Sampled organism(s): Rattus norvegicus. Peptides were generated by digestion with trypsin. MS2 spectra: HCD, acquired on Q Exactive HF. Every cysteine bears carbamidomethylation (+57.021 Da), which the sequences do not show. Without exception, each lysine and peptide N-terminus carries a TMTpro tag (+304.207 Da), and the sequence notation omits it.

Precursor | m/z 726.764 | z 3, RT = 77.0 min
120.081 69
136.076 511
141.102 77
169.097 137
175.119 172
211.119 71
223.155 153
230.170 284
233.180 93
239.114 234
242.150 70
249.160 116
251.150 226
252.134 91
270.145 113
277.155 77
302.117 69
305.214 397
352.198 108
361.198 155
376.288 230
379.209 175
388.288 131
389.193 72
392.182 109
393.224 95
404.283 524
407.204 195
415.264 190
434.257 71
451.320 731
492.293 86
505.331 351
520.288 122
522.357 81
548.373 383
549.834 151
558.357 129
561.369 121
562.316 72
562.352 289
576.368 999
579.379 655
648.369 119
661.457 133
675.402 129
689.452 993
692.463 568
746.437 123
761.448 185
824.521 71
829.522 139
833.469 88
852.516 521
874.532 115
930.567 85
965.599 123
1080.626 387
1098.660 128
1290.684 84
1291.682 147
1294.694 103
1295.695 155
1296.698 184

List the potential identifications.
1. VTAIYIDPATHLQK (99%)

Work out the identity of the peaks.
b3 at 576.368; b4 at 689.452; y1 at 451.320; y2 at 579.379; y3 at 692.463; b1 at 404.283; b5 at 852.516; imm(Y) at 136.076; cleaved tag at 305.214; b7 at 1080.626; a3 at 548.373; b2 at 505.331; y2-NH3 at 562.352; int. TH at 239.114; a1 at 376.288; int. HL at 251.150; int. PATH at 407.204; y4^2 at 415.264; int. HLQ at 379.209; int. HL-CO at 223.155; y7^2 at 549.834; y4 at 829.522; int. PA at 169.097; a4 at 661.457; b3-H2O at 558.357; y7 at 1098.660; b6 at 965.599; int. PATHL at 520.288; y2-H2O at 561.369; int. IY-CO at 249.160; int. PAT at 270.145; int. YID at 392.182; int. THL at 352.198; int. PAT-H2O at 252.134; y5 at 930.567; int. IY at 277.155; int. PA-CO at 141.102; int. TH-CO at 211.119; a5 at 824.521; int. LQ at 242.150